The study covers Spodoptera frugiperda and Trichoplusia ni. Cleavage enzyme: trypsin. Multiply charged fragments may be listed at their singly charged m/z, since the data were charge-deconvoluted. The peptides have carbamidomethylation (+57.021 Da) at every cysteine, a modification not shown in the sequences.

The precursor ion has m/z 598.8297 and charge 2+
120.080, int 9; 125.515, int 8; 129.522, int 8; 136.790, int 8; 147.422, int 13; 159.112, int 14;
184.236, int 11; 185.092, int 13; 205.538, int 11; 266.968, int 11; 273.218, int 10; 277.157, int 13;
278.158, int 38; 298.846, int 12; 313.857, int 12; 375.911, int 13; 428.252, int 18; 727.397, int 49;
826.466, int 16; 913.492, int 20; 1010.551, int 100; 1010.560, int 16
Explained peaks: a2+ (159.112) | internal PS (185.092) | y4+ (428.252) | y7+ (727.397) | y8+ (826.466) | y9+ (913.492) | y10+ (1010.551)
Peptide matches:
1. SVPSVAEVPSPK [90%]
Molecular formula: C53H89N13O18
Calculated monoisotopic mass: 1195.6449 Da
Precursor error: -0.0 ppm
Share of listed intensity explained: 55%
Bonds covered: 5 of 11
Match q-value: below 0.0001